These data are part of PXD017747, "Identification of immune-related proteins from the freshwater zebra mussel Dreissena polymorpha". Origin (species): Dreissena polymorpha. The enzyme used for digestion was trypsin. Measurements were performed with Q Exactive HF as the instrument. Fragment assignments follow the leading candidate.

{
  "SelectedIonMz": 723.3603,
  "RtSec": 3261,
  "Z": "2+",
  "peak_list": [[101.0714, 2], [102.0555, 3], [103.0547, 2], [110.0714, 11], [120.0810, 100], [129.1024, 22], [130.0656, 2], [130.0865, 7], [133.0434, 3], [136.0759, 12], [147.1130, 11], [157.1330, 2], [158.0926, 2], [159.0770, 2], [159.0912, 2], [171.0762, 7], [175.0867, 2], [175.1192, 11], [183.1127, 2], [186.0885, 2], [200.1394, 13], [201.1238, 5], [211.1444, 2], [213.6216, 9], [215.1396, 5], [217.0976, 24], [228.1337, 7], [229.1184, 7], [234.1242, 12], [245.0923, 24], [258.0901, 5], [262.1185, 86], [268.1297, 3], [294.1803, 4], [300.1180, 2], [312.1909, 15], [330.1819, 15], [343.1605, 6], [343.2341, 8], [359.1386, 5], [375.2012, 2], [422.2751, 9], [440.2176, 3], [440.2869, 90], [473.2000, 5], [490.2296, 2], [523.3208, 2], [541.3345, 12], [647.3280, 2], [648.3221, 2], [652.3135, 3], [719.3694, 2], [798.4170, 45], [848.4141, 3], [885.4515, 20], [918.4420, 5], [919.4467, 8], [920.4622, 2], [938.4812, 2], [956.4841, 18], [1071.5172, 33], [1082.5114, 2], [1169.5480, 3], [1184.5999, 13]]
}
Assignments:
- 120.0810: Imm-F
- 129.1024: y1-H2O
- 130.0865: y1-NH3
- 133.0434: Imm-C(cam)
- 147.1130: y1
- 159.0770: internal AS
- 200.1394: internal NI-CO
- 201.1238: internal ID-CO
- 228.1337: internal NI
- 229.1184: internal ID
- 234.1242: a2
- 245.0923: b2-NH3
- 258.0901: internal PC(+57.02)
- 262.1185: b2
- 294.1803: internal PPV
- 343.1605: internal NID
- 343.2341: y3
- 359.1386: internal PC(+57.02)T
- 375.2012: b3
- 422.2751: y4-H2O
- 440.2869: y4
- 473.2000: b4-NH3
- 490.2296: b4
- 523.3208: y5-H2O
- 541.3345: y5
- 652.3135: internal PC(+57.02)TPPV
- 798.4170: y7
- 885.4515: y8
- 938.4812: y9-H2O
- 956.4841: y9
- 1071.5172: y10
- 1184.5999: y11
First choice: FNIDASPC(+57.02)TPPVK - 99%
Molecular formula: C64H100N16O20S | Calculated monoisotopic mass: 1444.7021 Da | Precursor error: +2.8 ppm | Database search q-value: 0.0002 | Taxon: Dreissena polymorpha